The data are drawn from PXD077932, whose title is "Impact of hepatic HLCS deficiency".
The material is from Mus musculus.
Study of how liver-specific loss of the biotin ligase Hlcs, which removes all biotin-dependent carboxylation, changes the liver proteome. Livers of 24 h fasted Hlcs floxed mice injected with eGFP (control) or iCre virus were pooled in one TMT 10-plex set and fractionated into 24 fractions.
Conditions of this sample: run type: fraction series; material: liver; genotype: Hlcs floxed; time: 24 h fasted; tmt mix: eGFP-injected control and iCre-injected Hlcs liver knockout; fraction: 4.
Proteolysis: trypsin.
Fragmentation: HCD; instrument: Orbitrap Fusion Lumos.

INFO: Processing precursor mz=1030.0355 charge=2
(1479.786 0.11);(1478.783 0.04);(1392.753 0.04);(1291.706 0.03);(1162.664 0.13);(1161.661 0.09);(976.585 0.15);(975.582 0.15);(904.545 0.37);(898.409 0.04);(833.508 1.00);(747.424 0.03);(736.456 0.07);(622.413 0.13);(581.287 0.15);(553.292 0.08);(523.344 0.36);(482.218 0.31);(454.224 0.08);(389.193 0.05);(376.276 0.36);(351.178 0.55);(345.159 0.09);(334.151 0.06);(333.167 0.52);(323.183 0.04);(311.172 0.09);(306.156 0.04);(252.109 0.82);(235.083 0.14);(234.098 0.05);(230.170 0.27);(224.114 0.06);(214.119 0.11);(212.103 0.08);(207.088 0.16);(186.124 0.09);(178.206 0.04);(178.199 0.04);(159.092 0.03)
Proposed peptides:
1. HNVMVSTEWAAPNVFK(+229.16), probability 0.99
Theoretical neutral mass: 2058.0560 Da | Precursor error: +0.2 ppm | Matched intensity: 90% | Bonds covered: 12 of 15 | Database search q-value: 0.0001
Labelled peaks: 159.092: immonium W | 186.124: internal-NV-CO | 212.103: internal-PN | 214.119: internal-NV | 224.114: a2 | 230.170: whole tag | 234.098: b2-H2O | 235.083: b2-NH3 | 252.109: b2 | 311.172: internal-PNV | 323.183: a3 | 333.167: b3-H2O | 334.151: b3-NH3 | 345.159: internal-NVM | 351.178: b3 | 376.276: y1 | 454.224: a4 | 482.218: b4 | 523.344: y2 | 553.292: a5 | 581.287: b5 | 622.413: y3 | 736.456: y4 | 833.508: y5 | 898.409: b8 | 904.545: y6 | 975.582: y7 | 976.585: y7 isotope | 1161.661: y8 | 1478.783: y11